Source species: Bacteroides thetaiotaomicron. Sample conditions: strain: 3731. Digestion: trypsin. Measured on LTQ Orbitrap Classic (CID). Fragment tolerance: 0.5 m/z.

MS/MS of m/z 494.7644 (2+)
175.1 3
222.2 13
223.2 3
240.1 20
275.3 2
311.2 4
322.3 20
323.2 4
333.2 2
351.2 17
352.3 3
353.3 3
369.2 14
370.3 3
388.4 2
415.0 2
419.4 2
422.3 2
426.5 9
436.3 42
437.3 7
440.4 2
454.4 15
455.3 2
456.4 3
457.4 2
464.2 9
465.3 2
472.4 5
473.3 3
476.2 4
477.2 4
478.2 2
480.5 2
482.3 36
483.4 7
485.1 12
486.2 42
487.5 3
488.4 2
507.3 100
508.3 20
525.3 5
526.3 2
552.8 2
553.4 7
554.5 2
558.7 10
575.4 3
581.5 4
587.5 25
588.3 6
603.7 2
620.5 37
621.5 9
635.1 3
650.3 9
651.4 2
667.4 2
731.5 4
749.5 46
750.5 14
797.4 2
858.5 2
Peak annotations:
175.1  y1
322.3  y2
436.3  y3
507.3  y4
620.5  y5
749.5  y6
240.1  b2
369.2  b3
482.3  b4
553.4  b5
667.4  b6
419.4  y3-NH3
731.5  y6-H2O
222.2  b2-H2O
351.2  b3-H2O
464.2  b4-H2O
650.3  b6-NH3
797.4  b7-NH3
454.4  a4
525.3  a5
486.2  prec-H2O 2+
370.3  b3 iso1
437.3  y3 iso1
483.4  b4 iso1
508.3  y4 iso1
554.5  b5 iso1
621.5  y5 iso1
651.4  b6-NH3 iso1
750.5  y6 iso1
ID: [Gln->pyro-Glu]-QKEIANFR
Match confidence: very strong
Mods: cyclisation to pyroglutamate on the N-terminus | Chemical formula: C44H69N13O13 | Theoretical neutral mass: 987.5138 Da | Explained intensity: 78% | Bond coverage: 6 of 7 | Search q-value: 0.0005 | Source protein: Sec translocon accessory complex subunit YajC (yajC, A0A0P0FGI8) | Taxon: Bacteroides thetaiotaomicron | Observed mass: 987.514 Da